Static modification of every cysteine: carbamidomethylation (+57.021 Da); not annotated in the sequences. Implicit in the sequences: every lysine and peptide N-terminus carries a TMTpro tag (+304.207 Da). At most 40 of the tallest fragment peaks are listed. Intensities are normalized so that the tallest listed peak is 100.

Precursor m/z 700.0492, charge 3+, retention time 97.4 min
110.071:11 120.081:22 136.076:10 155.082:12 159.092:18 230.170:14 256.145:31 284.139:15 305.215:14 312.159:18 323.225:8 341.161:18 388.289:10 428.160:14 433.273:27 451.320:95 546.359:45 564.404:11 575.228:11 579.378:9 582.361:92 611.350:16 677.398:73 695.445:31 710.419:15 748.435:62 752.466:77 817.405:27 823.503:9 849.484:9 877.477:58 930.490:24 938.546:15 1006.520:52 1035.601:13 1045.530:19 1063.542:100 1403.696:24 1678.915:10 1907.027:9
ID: QLMAEEGPWGLMK
Estimated probability: 99%
Runners-up: none close
Mods: only the fixed ones
Formula: C82[13C]14H154N18[15N]4O25S2
Precursor mass error: +0.5 ppm
Bond coverage: 12 of 12
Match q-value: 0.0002
Source protein: Solute carrier family 25 member 44 (Slc25a44, A6J675)
Residues: 287-299
Organism: Rattus norvegicus
Precursor neutral mass: 2097.126 Da
Order taken from the database: none
Fragment annotation: {"b7": 1063.542, "y1": 451.320, "y2": 582.361, "y4": 752.466, "b3": 677.398, "b4": 748.435, "b5": 877.477, "b6": 1006.520, "b2": 546.359, "y3": 695.445, "internal PW-CO": 256.145, "b1": 433.273, "b10": 1403.696, "b7-H2O": 1045.530, "internal GPW": 341.161, "imm W": 159.092, "y5": 938.546, "internal PW": 284.139, "intact tag": 305.215, "y6": 1035.601, "internal GP": 155.082, "a5": 849.484}

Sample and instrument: The sample under study is from Rattus norvegicus. For digestion, trypsin was used. The mass spectrometer used for acquisition was Q Exactive HF.